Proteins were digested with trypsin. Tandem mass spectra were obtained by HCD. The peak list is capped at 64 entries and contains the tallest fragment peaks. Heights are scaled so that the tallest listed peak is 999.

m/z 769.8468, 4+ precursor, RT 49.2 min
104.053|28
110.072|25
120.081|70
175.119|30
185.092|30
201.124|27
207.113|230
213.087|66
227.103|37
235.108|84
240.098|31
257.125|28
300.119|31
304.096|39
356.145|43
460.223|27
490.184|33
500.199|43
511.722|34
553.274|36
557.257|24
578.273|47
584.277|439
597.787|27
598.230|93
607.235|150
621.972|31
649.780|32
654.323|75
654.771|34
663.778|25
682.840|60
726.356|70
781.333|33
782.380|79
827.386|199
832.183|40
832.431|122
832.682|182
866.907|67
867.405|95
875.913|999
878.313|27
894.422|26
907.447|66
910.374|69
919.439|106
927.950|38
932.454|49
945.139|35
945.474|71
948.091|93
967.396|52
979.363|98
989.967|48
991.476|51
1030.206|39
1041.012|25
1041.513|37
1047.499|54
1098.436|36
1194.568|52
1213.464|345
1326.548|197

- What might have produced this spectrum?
  SFTC[+57.0215]REEGMDLPDSSGLFQHQTTYNR
Match probability: 99%

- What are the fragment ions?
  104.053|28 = imm. M
110.072|25 = imm. H
120.081|70 = imm. F
175.119|30 = y1
185.092|30 = int. PD-CO
201.124|27 = ?
207.113|230 = a2
213.087|66 = int. PD
227.103|37 = ?
235.108|84 = b2
240.098|31 = ?
257.125|28 = ?
300.119|31 = int. PDS
304.096|39 = int. GMD
356.145|43 = ?
460.223|27 = y7++
490.184|33 = ?
500.199|43 = ?
511.722|34 = ?
553.274|36 = y4
557.257|24 = int. PDSSGL
578.273|47 = ?
584.277|439 = y15+++
597.787|27 = y9++
598.230|93 = b10-H2O++
607.235|150 = b10++
621.972|31 = y16+++
649.780|32 = ?
654.323|75 = y5
654.771|34 = b11-H2O++
663.778|25 = b11++
682.840|60 = y11++
726.356|70 = y12++
781.333|33 = b6
782.380|79 = y6
827.386|199 = y14++
832.183|40 = ?
832.431|122 = ?
832.682|182 = ?
866.907|67 = y15-H2O++
867.405|95 = y15-NH3++
875.913|999 = y15++
878.313|27 = ?
894.422|26 = ?
907.447|66 = ?
910.374|69 = b7
919.439|106 = y7
927.950|38 = ?
932.454|49 = y16++
945.139|35 = ?
945.474|71 = ?
948.091|93 = y24+++
967.396|52 = b8
979.363|98 = ?
989.967|48 = y17++
991.476|51 = ?
1030.206|39 = ?
1041.012|25 = ?
1041.513|37 = ?
1047.499|54 = y8
1098.436|36 = b9
1194.568|52 = y9
1213.464|345 = b10
1326.548|197 = b11